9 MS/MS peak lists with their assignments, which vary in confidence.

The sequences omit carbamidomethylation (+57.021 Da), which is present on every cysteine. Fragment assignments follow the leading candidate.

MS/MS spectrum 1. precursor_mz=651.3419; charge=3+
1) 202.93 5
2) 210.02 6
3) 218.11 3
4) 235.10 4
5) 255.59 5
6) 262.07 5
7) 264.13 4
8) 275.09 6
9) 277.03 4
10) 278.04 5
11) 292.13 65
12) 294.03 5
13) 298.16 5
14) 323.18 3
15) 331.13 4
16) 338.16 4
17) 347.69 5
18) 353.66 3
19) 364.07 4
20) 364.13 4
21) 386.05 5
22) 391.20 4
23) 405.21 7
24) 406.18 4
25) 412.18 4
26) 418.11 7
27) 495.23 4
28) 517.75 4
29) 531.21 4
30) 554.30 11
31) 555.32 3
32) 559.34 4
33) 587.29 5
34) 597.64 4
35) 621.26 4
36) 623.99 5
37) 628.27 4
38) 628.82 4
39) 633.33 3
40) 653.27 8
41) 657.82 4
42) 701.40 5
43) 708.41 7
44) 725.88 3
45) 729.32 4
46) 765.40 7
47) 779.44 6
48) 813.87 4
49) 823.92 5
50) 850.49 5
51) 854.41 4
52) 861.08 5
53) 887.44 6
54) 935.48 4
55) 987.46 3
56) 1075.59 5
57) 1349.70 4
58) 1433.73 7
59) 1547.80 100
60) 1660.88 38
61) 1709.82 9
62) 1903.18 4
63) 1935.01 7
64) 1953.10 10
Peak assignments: 708.41 -> y5 | 779.44 -> y6 +A | 850.49 -> y7 +A | 1349.70 -> y11 | 725.88 -> y12²⁺ +T | 1547.80 -> y13 +P | 1660.88 -> y14 +L | 554.30 -> y14³⁺ | 292.13 -> b2 +YQ | 405.21 -> b3 +L | 1075.59 -> y9-NH3 | 1433.73 -> y12-NH3 | 765.40 -> y13-H2O²⁺ | 264.13 -> a2
Candidate peptides: {"YQLPTEQEIAAYIEKR": "fairly high, 90%"}

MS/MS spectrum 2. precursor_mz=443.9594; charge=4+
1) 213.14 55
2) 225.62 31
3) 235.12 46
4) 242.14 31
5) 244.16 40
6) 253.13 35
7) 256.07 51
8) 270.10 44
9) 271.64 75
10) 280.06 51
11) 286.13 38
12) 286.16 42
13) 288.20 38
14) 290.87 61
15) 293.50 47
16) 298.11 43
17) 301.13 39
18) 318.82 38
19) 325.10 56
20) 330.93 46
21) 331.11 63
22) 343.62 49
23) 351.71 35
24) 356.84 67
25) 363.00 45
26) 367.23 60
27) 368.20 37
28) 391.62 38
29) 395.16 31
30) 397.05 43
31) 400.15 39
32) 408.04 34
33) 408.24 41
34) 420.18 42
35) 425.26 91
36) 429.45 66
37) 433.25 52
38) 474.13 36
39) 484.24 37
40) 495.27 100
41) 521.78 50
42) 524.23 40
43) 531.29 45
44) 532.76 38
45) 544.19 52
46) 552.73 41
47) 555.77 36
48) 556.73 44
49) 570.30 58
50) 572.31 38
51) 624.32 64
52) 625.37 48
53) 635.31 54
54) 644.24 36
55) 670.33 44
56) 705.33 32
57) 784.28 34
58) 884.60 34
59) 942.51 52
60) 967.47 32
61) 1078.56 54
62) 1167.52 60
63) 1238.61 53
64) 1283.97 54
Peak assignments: 288.20 -> y2 +IR | 425.26 -> y3 +H | 213.14 -> y3²⁺ | 625.37 -> y5 +TV | 1078.56 -> y10 | 1238.61 -> y11 +C | 670.33 -> y12²⁺ +T | 408.24 -> y3-NH3 | 705.33 -> y13-NH3²⁺
Candidate peptides: {"VSCSTCHGTGTTVHIR": "fairly high, 90%"}

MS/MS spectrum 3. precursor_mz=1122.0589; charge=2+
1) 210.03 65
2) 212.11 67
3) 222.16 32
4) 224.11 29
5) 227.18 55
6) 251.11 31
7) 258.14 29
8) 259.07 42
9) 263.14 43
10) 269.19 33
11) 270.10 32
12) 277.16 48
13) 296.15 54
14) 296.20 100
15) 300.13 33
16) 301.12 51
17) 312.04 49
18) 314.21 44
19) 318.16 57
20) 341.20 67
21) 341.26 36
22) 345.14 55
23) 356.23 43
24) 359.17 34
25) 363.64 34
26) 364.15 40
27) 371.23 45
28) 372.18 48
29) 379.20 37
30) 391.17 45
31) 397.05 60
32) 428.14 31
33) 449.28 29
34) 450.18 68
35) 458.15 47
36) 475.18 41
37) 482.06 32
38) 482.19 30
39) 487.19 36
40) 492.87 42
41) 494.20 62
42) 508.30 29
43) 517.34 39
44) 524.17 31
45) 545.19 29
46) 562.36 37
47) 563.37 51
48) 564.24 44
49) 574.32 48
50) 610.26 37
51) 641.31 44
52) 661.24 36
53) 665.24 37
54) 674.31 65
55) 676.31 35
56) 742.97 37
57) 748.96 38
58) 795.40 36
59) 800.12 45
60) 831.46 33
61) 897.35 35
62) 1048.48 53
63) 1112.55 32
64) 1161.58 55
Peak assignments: 574.32 -> y5 | 1048.48 -> y10 | 1161.58 -> y11 +I | 314.21 -> b3 +ILS | 258.14 -> y2-H2O | 371.23 -> y3-H2O | 296.20 -> b3-H2O
Candidate peptides: {"ILSYLEESFITSGNDANIEK": "low, 60%", "other": "low, 40%"}

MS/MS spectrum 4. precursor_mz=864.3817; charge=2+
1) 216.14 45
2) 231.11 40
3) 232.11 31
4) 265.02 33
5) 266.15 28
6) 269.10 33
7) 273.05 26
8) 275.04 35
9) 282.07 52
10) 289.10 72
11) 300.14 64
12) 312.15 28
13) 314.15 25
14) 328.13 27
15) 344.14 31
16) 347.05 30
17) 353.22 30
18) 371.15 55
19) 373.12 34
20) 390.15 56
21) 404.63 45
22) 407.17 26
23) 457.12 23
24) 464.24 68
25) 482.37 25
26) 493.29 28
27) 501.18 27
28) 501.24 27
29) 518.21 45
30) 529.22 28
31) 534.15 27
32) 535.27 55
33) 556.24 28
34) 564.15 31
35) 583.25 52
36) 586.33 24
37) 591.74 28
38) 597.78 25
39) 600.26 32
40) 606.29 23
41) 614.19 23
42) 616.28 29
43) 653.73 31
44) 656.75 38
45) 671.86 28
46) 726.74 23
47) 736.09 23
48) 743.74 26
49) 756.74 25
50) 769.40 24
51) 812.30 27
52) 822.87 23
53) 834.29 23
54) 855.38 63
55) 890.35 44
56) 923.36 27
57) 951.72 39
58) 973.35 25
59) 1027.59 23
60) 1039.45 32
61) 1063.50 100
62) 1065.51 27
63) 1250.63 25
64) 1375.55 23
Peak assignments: 464.24 -> y4 | 535.27 -> y5 +A | 1063.50 -> y10 | 390.15 -> b3 +QTC | 518.21 -> b4 +Q | 216.14 -> y2-H2O | 373.12 -> b3-NH3 | 501.18 -> b4-NH3 | 1375.55 -> b12-H2O | 855.38 -> parent-H2O²⁺
Candidate peptides: {"QTCQFPNDTTAETSK": "fairly high, 90%"}

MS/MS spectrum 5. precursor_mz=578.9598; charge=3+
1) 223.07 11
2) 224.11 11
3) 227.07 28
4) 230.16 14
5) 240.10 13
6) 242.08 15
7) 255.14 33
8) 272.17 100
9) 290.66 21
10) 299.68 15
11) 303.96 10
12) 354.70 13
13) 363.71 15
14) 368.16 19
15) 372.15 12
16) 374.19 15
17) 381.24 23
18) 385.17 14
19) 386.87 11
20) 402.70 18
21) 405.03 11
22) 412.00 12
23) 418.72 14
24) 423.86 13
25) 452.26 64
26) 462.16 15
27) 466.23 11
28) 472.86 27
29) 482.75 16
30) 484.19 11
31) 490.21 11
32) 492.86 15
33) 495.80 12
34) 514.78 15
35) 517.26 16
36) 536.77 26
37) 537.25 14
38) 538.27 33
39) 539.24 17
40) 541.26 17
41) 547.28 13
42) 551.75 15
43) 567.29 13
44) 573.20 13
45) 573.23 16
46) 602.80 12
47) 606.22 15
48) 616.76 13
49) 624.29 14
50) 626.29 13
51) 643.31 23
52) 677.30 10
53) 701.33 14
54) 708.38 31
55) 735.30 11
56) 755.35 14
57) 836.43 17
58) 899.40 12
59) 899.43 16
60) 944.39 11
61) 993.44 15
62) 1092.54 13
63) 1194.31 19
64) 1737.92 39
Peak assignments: 272.17 -> y2 +PR | 643.31 -> y5 +QQD | 899.43 -> y7 +QQ | 452.26 -> b4 | 290.66 -> b5²⁺ +Q | 708.38 -> b6 +Q | 836.43 -> b7 +Q | 418.72 -> b7²⁺ | 482.75 -> b8²⁺ +Q | 1092.54 -> b9 +Q | 626.29 -> y5-NH3 | 538.27 -> b9-NH3²⁺ | 372.15 -> internal QQD
Candidate peptides: {"(pyro)-QRLAQQQQQQQDPR": "high, 99%"}

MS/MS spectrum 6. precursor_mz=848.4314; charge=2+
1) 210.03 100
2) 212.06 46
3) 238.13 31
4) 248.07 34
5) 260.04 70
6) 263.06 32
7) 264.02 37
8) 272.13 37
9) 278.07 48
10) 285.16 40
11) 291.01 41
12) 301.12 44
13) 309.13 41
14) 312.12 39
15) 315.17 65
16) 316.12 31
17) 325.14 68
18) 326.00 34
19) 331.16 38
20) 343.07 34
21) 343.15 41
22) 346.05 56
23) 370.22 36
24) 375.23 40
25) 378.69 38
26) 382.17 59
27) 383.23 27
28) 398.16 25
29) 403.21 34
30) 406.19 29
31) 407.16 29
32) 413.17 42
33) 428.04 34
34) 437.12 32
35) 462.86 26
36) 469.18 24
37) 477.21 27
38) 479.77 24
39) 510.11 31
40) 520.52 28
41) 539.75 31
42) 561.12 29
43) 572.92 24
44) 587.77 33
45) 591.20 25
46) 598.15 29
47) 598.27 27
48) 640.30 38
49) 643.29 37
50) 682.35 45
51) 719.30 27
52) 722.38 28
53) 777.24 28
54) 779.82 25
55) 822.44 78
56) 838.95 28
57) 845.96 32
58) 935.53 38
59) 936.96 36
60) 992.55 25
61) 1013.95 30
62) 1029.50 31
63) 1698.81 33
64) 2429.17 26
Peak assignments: 375.23 -> y3 +VTR | 822.44 -> y8 | 935.53 -> y9 +L | 992.55 -> y10 +G
Candidate peptides: {"VIETM(ox)NGLSSTTAVTR": "fairly high, 90%"}

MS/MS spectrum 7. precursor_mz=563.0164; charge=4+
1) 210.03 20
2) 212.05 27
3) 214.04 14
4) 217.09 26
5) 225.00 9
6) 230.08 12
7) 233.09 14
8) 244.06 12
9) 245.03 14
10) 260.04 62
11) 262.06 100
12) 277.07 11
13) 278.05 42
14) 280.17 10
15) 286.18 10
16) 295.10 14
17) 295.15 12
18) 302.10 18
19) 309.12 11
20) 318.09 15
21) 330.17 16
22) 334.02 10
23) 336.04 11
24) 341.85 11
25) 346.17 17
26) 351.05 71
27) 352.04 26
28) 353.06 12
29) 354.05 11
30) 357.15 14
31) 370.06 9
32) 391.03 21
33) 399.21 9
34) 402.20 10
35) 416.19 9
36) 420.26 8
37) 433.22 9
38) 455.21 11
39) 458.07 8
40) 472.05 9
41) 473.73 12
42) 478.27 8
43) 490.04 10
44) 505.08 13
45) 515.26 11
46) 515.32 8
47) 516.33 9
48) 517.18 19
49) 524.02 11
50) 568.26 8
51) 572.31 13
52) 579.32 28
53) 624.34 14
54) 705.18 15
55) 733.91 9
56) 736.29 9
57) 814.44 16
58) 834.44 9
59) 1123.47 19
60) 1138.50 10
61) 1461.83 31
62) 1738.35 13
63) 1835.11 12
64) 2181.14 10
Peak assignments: 478.27 -> y4 | 579.32 -> y5 +T | 515.32 -> y5-CH4SO | 1123.47 -> b11-H2O
Candidate peptides: {"SAGLENSHVDMTEDAITALM(ox)K": "low, 60%", "other": "low, 40%"}

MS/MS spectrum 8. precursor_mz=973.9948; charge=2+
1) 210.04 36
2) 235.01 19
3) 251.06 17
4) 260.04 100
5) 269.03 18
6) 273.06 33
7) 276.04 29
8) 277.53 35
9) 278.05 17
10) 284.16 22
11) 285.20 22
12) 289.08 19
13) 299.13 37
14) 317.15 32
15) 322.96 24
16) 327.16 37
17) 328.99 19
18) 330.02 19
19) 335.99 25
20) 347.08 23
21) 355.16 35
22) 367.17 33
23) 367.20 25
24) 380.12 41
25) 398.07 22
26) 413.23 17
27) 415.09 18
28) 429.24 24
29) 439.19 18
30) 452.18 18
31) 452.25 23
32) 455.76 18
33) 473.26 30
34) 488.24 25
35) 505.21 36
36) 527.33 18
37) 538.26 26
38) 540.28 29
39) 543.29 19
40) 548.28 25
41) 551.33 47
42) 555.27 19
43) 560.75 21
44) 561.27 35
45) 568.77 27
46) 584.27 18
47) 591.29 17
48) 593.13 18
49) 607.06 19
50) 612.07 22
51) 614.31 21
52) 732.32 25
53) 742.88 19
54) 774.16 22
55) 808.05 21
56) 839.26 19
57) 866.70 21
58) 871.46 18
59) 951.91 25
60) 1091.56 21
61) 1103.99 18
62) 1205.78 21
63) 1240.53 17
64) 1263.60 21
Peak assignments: 1091.56 -> y9 | 299.13 -> b3-H2O
Candidate peptides: {"TSQPSVQQPQNEYSLLK": "low, 60%", "other": "low, 40%"}

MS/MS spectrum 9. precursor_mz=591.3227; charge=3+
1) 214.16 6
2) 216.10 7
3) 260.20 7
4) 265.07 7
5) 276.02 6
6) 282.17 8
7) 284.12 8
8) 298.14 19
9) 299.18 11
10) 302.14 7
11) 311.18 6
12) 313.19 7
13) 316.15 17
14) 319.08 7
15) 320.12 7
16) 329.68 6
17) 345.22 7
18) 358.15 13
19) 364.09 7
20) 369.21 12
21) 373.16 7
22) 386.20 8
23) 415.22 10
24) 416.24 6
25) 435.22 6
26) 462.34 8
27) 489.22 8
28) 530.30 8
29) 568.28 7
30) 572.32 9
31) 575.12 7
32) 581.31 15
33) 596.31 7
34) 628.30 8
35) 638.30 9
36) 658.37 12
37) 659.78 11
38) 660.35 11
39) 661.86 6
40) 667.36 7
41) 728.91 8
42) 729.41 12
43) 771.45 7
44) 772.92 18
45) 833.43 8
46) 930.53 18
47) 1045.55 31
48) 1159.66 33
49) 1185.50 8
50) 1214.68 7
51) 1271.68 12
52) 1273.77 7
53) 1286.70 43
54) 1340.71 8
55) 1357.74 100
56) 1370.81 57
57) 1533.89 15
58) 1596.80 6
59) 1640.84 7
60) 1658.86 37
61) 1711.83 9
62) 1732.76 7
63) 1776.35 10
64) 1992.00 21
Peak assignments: 260.20 -> y2 +IK | 930.53 -> y9 | 1045.55 -> y10 +D | 1286.70 -> y12 +QL | 1357.74 -> y13 +A | 728.91 -> y14²⁺ +V | 1658.86 -> y16 +DS | 316.15 -> b3 +LDS | 415.22 -> b4 +V | 1340.71 -> y13-NH3 | 1640.84 -> y16-H2O | 298.14 -> b3-H2O | 596.31 -> b6-H2O | 313.19 -> internal AQL | 386.20 -> internal SVAQ
Candidate peptides: {"LDSVAQLDASLRGGEIK": "fairly high, 90%"}

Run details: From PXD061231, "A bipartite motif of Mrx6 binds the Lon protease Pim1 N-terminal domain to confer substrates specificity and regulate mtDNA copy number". The sample analysed here came from Saccharomyces cerevisiae. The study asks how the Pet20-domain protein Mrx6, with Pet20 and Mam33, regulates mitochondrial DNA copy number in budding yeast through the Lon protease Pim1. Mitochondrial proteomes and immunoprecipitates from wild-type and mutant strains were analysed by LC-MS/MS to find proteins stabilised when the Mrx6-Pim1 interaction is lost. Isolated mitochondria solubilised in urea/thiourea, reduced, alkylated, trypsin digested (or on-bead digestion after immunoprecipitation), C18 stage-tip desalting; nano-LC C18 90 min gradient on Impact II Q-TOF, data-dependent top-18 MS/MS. Digestion: trypsin. Instrument = impact II. Fragments with a clear isotope pattern were recalculated as singly charged ions.